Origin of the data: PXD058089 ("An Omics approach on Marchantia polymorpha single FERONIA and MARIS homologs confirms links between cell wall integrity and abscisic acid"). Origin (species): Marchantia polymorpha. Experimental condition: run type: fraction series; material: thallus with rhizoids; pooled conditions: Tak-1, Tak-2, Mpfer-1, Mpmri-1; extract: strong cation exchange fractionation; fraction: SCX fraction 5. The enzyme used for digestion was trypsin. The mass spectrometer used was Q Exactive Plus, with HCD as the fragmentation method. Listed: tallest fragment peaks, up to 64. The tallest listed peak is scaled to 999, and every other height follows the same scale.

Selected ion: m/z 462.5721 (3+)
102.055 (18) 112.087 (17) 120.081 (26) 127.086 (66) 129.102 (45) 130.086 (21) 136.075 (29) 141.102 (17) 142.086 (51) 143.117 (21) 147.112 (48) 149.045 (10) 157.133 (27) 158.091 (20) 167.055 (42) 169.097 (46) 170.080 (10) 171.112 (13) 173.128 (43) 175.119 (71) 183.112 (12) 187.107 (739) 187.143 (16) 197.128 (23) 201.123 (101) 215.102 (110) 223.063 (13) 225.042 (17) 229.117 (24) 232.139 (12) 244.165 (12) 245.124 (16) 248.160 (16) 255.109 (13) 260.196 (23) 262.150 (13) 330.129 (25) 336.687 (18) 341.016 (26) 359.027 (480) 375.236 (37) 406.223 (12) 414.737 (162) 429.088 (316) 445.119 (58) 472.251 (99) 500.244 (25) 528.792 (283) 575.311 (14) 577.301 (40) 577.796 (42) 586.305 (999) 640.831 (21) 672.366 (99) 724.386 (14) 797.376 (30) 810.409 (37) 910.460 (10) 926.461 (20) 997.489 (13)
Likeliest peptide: DVDLDRPAELSR (99%)
PTMs: none
Formula: C57H96N18O22
Calculated mass: 1384.6947 Da
Intensity explained: 67%
Backbone bonds with an ion: 9 of 11
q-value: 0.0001
Observed mass: 1384.694 Da
Fragment matches:
m/z 102.055: imm. E
m/z 112.087: imm. R-17
m/z 141.102: int. PA-28
m/z 158.091: y_1-17
m/z 169.097: int. PA
m/z 173.128: int. LS-28
m/z 175.119: y_1
m/z 183.112: int. LS-18
m/z 187.107: a_2
m/z 201.123: int. LS
m/z 215.102: b_2
m/z 229.117: int. DL
m/z 245.124: y_2-17
m/z 262.150: y_2
m/z 330.129: b_3
m/z 336.687: y_6^2
m/z 375.236: y_3
m/z 406.223: y_7-17^2
m/z 414.737: y_7^2
m/z 472.251: y_8^2
m/z 500.244: int. DLDR
m/z 528.792: y_9^2
m/z 575.311: y_5
m/z 577.301: y_10-18^2
m/z 577.796: y_10-17^2
m/z 586.305: y_10^2
m/z 672.366: y_6
m/z 926.461: y_8-17